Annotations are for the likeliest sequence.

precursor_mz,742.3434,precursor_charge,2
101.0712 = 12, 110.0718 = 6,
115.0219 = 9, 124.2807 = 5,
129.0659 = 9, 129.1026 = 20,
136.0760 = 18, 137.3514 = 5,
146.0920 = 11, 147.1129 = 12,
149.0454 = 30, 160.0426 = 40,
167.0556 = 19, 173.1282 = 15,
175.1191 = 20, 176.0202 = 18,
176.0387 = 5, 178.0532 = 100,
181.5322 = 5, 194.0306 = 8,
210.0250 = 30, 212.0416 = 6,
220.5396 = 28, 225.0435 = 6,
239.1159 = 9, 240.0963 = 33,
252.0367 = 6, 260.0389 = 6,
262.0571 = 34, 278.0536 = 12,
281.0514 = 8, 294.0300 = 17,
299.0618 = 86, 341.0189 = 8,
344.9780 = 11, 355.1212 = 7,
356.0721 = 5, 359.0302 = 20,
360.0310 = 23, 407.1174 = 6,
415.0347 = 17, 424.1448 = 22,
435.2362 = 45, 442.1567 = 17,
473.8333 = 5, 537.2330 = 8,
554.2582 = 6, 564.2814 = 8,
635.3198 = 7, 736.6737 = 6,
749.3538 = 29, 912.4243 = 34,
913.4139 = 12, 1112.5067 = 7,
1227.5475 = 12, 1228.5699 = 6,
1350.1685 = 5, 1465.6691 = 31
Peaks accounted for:
y1	175.1191
y3	435.2362
y4	564.2814
y5	635.3198
y6	749.3538
y7	912.4243
y10	1227.5475
b2-H2O	239.1159
b2-NH3	240.0963
b3-NH3	355.1212
b4-NH3	442.1567
b5-H2O	554.2582
a1	101.0712
immonium Y	136.0760
Best candidate: QQDSLYNAEPYR (99%)
PTMs: none; Elemental formula: C64H94N18O23; Precursor mass error: -1.1 ppm; Intensity explained: 26%; Bonds covered: 7 of 11; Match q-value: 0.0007; Stretches of unproven order: D3-L5, P10-Y11

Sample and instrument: Proteins were proteolysed with trypsin. Spectrometer: Orbitrap Fusion. The software merged each recognised isotope cluster into one peak at charge 1.